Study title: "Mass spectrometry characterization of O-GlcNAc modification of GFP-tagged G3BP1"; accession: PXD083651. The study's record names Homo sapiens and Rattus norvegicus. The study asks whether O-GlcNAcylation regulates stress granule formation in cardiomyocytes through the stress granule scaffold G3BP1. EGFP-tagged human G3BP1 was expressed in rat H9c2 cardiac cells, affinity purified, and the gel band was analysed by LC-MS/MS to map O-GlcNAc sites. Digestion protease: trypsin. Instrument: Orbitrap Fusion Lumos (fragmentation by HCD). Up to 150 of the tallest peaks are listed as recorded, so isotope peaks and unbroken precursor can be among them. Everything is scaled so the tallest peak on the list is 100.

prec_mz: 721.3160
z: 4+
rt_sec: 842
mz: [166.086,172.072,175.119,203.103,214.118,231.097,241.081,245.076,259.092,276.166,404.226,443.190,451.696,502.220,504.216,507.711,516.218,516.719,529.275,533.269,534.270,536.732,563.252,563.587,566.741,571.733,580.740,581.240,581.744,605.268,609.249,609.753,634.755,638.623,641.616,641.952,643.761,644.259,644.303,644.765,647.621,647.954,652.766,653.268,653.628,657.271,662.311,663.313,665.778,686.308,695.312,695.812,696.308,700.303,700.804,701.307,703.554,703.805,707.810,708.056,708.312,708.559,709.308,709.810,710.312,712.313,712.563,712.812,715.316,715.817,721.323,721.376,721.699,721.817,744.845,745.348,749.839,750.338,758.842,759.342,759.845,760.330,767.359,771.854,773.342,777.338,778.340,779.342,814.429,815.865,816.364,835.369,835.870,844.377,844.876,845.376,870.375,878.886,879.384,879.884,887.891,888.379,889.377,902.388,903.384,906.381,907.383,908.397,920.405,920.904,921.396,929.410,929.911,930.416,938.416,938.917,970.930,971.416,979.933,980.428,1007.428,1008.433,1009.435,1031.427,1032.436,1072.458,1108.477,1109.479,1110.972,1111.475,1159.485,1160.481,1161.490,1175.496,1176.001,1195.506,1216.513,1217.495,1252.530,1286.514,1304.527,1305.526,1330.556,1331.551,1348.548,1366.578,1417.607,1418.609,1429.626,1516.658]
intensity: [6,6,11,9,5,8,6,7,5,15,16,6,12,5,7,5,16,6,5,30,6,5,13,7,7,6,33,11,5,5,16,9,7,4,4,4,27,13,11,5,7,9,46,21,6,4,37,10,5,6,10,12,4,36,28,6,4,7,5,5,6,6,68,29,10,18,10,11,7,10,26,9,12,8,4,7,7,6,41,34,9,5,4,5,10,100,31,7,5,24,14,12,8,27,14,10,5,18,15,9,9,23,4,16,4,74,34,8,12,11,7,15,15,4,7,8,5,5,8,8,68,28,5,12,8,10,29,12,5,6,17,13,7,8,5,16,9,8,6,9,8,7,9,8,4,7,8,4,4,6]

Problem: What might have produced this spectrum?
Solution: KREDDEEEEGSIVNGSTTEDEEQTR
Match probability: 99%

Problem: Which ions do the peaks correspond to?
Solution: 777.338 -> y6 | 906.381 -> y7 | 1007.428 -> y8 | 709.308 -> b12^2 | 652.766 -> b11^2 | 758.842 -> b13^2 | 662.311 -> y5 | 700.303 -> b12-18^2 | 759.342 -> b13^2 iso1 | 907.383 -> y7 iso1 | 580.740 -> b9^2 | 778.340 -> y6 iso1 | 533.269 -> y4 | 1108.477 -> y9 | 709.810 -> b12^2 iso1 | 1008.433 -> y8 iso1 | 700.804 -> b12-18^2 iso1 | 643.761 -> b11-18^2 | 844.377 -> b15^2 | 815.865 -> b14^2 | 653.268 -> b11^2 iso1 | 878.886 -> b16-18^2 | 609.249 -> b10^2 | 902.388 -> b7 | 404.226 -> y3 | 1195.506 -> y10 | 516.218 -> b8^2 | 929.911 -> b17-18^2 iso1 | 879.384 -> b16-18^2 iso1 | 929.410 -> b17-18^2 | 276.166 -> y2 | 844.876 -> b15^2 iso1 | 816.364 -> b14^2 iso1 | 563.252 -> b15^3 | 644.259 -> b11-18^2 iso1 | 1109.479 -> y9 iso1 | 835.369 -> b15-18^2 | 451.696 -> b7^2 | 1031.427 -> b8 | 581.240 -> b9^2 iso1 | 644.303 -> b5 | 175.119 -> y1 | 710.312 -> b12^2 iso2 | 773.342 -> b6 | 663.313 -> y5 iso1 | 845.376 -> b15^2 iso2 | 609.753 -> b10^2 iso1 | 759.845 -> b13^2 iso2 | 1286.514 -> b11-18 | 879.884 -> b16-18^2 iso2 | 203.103 -> TT internal | 887.891 -> b16^2 | 1417.607 -> b12 | 979.933 -> b18-18^2 | 1217.495 -> b10 | 1032.436 -> b8 iso1 | 231.097 -> TE internal | 1175.496 -> b21^2 | 938.917 -> b17^2 iso1 | 835.870 -> b15-18^2 iso1 | 1304.527 -> b11 | 980.428 -> b18-18^2 iso1 | 745.348 -> a6 | 779.342 -> y6 iso2 | 1366.578 -> y12 | 1305.526 -> b11 iso1 | 563.587 -> b15^3 iso1 | 938.416 -> b17^2 | 504.216 -> y8^2 | 749.839 -> b13-18^2 | 245.076 -> ED internal | 1111.475 -> b20^2 iso1 | 1252.530 -> y11 | 516.719 -> b8^2 iso1 | 172.072 -> NG internal | 750.338 -> b13-18^2 iso1 | 701.307 -> b12-18^2 iso2 | 241.081 -> EE-18 internal | 571.733 -> b9-18^2 | 534.270 -> y4 iso1 | 1110.972 -> b20^2 | 581.744 -> b9^2 iso2 | 1009.435 -> y8 iso2 | 529.275 -> b4 | 214.118 -> VN internal | 259.092 -> EE internal | 644.765 -> b11-18^2 iso2 | 1176.001 -> b21^2 iso1 | 903.384 -> b7 iso1 | 1418.609 -> b12 iso1 | 930.416 -> b17-18^2 iso2